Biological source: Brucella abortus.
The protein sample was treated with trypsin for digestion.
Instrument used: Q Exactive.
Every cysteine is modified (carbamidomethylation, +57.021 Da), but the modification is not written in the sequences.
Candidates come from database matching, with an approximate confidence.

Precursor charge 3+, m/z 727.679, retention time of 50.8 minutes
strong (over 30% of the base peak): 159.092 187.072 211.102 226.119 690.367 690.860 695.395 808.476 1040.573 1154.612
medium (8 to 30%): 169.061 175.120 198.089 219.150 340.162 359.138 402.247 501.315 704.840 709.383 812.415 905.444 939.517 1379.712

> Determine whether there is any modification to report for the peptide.
No modification to report.

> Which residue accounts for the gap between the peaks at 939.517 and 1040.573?
Gap of 101.056 observed, consistent with residue mass 101.048 for threonine (T).

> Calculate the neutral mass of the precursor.
By the relation M = (m/z − 1.00728) × 3, M is 2180.015 Da.

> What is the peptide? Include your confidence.
  EGGEWDGAPQNTMIGHVNLR - high

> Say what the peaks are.
690.37 is y12(2+), 187.07 is b2, 695.40 is y6, 159.09 is immonium W, 808.48 is y7, 226.12 is internal PQ, 1154.61 is y10, 1040.57 is y9, 939.52 is y8, 175.12 is y1, 1379.71 is y12, 402.25 is y3, 359.14 is internal WDG, 501.32 is y4, 340.16 is internal PQN, 169.06 is b2-H2O

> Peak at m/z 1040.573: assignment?
The peak at m/z 1040.573 is assigned to y9, which represents the last 9 residues (TMIGHVNLR), charge 1+.

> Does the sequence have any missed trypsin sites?
There are none.